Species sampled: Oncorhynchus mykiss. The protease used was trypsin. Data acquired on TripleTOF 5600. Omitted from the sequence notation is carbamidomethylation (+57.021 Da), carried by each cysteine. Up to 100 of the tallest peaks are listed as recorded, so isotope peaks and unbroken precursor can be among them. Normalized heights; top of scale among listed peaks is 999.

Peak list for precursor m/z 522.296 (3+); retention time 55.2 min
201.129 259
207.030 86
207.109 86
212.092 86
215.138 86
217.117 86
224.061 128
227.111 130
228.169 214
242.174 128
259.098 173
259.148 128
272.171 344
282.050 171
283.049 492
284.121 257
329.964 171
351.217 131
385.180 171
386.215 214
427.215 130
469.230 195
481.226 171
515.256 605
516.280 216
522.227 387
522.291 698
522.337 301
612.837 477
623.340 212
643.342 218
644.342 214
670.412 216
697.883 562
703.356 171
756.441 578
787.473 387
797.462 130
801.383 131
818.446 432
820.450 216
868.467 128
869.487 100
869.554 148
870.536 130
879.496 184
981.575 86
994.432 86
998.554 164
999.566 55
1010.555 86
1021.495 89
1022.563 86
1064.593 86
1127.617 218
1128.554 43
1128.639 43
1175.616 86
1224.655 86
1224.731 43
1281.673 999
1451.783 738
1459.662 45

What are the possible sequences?
LGLGPEELLKENPR
Estimated probability: 99%

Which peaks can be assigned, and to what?
| m/z | ion |
|---|---|
| 272.17 | y2 |
| 386.22 | y3 |
| 469.23 | internal PEEL |
| 515.26 | y4 |
| 516.28 | precursor-H2O^3+ |
| 522.29 | precursor^3+ |
| 612.84 | y10^2+ |
| 643.34 | y5 |
| 697.88 | y12^2+ |
| 756.44 | y6 |
| 998.55 | y8 |
| 999.57 | y8 iso1 |
| 1127.62 | y9 |
| 1224.66 | y10 |
| 1281.67 | y11 |
| 1451.78 | y13 |

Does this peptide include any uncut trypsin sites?
1, located after K10.

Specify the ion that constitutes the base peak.
m/z 1281.673 is labelled y11, which refers to the last 11 residues (GPEELLKENPR), charge 1+.

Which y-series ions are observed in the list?
y2, y3, y4, y5, y6, y8, y9, y10, y11, y12 and y13.